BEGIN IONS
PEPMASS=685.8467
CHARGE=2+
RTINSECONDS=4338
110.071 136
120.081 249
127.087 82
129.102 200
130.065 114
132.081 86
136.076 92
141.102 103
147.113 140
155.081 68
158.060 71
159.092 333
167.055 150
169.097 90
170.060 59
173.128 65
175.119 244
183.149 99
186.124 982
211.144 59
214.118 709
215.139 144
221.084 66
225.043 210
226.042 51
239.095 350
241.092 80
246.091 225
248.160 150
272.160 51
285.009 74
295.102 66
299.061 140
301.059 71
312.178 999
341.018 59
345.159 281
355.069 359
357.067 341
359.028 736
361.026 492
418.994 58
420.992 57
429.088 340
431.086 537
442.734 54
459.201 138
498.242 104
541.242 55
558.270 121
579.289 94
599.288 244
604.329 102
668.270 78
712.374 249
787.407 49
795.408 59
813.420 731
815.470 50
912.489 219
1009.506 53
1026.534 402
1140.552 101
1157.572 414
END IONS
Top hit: NVMNVTLTADHR (confidence 99%)
Mods: none; Calculated monoisotopic mass: 1369.6772 Da; Precursor error: +1.2 ppm; Explained intensity: 50%; Cleavages seen: 9 of 11; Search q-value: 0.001; Cleavage: one end was not made by the enzyme; Order not fixed by the main ion series: N1-V2, A9-D10
Interpreted peaks: [(312.178, "y(2)"), (186.124, "a(2)"), (813.420, "y(7)"), (214.118, "b(2)"), (1157.572, "y(10)"), (1026.534, "y(9)"), (345.159, "b(3)"), (712.374, "y(6)"), (175.119, "y(1)"), (599.288, "y(5)"), (246.091, "internal-MN"), (912.489, "y(8)"), (215.139, "internal-TL"), (459.201, "b(4)"), (110.071, "imm. H"), (558.270, "b(5)"), (498.242, "y(4)"), (1140.552, "y(10)-NH3"), (579.289, "y(10)(2+)"), (795.408, "y(7)-H2O"), (541.242, "b(5)-NH3"), (1009.506, "y(9)-NH3")]

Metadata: Biological source: Phaffia rhodozyma. Protease for the digest: trypsin. Instrument used: Q Exactive HF-X. Fragmentation used: HCD.